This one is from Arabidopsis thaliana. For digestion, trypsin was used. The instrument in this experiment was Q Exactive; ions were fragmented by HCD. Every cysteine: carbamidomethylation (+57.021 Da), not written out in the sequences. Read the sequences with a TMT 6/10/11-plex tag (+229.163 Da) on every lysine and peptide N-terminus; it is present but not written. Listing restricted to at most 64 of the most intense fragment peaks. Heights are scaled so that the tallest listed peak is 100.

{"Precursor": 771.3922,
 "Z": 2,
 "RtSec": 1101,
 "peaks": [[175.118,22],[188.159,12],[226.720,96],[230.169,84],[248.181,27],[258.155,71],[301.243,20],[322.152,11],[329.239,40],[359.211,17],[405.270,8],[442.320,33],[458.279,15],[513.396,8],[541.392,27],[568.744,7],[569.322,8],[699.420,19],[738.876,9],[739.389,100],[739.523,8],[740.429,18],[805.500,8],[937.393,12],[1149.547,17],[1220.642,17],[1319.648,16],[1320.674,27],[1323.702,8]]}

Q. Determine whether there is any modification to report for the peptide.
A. Yes. Modification(s): oxidation on M10.

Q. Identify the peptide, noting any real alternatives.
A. VLVYTGNEDM(ox)R
Probability correct: 0.99
Other candidates: n/a

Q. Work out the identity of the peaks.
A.
ion	m/z
y1	175.118
y2	322.152
b1	329.239
b2	442.320
b3	541.392
b5	805.500
b9	1220.642
y2-64	258.155
y8-64	937.393
y10-64	1149.547
a1	301.243
a3	513.396
prec-64^2	739.389
intact tag	230.169

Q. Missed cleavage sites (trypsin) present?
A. None were missed.